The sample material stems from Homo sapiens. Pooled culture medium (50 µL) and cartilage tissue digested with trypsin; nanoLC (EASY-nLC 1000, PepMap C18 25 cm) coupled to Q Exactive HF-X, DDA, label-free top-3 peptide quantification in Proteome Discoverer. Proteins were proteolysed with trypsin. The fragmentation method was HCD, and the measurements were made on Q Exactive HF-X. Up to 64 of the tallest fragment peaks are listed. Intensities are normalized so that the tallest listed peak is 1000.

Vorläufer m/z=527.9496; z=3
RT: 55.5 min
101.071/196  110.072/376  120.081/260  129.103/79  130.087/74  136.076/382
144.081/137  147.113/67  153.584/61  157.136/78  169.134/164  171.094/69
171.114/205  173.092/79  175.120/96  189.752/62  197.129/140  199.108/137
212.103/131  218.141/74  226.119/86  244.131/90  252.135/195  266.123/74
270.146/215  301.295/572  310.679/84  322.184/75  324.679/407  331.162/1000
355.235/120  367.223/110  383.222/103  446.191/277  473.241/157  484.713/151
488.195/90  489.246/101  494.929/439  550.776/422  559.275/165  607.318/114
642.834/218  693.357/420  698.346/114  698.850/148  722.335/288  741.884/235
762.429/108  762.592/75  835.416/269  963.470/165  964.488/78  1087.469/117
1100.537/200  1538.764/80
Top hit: VPTAIHQLYLDSN(-17.03)K
Posterior probability: 75%
Assignments: y1 at 147.113; y2 at 244.131; y3 at 331.162; y4 at 446.191; y5 at 559.275; y6 at 722.335; y7 at 835.416; y8 at 963.470; y9 at 1100.537; y9++ at 550.776; y10++ at 607.318; y11++ at 642.834; y12++ at 693.357; y13++ at 741.884; y13+++ at 494.929; b2 at 197.129; y1-H2O at 129.103; y1-NH3 at 130.087; y2-H2O at 226.119; y8-H2O++ at 473.241; a2 at 169.134; int PT-CO at 171.114; int TA at 173.092; int PT at 199.108; int PTA-H2O at 252.135; int HQ at 266.123; int PTA at 270.146; immonium Q at 101.071; immonium H at 110.072; immonium Y at 136.076